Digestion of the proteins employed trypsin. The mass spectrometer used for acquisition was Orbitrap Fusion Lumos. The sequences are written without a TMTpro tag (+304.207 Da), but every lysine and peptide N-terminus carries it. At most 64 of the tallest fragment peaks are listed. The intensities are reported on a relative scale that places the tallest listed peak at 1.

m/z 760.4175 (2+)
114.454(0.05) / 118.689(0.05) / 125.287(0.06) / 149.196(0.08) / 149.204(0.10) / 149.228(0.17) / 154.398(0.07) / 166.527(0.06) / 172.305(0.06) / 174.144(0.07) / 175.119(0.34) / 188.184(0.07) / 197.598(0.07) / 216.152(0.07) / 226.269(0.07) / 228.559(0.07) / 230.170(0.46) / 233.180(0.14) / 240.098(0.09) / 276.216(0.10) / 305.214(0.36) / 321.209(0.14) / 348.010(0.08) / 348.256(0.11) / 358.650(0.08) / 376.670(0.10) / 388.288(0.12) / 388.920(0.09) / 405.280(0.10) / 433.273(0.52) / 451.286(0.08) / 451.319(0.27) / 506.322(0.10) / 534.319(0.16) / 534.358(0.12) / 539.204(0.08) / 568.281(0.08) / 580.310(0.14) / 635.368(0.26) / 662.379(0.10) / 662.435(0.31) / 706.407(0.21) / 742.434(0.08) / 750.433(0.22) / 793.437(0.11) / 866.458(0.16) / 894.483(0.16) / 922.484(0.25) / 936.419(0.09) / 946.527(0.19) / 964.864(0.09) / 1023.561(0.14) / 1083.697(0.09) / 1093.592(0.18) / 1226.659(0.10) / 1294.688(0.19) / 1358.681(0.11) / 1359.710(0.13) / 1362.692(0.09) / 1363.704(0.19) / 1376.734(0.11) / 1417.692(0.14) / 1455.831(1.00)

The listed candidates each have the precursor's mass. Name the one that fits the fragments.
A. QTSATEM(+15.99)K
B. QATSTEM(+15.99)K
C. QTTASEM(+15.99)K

C, sequence QTTASEM(+15.99)K.

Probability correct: 99%
Identified fragments: 305.214 cleaved tag | 405.280 a1 | 433.273 b1 | 451.319 y1 | 506.322 a2 | 534.319 b2 | 534.358 y2-CH4SO | 635.368 b3 | 706.407 b4 | 750.433 y4-CH4SO | 793.437 b5 | 894.483 a6 | 922.484 b6 | 1023.561 y7-CH4SO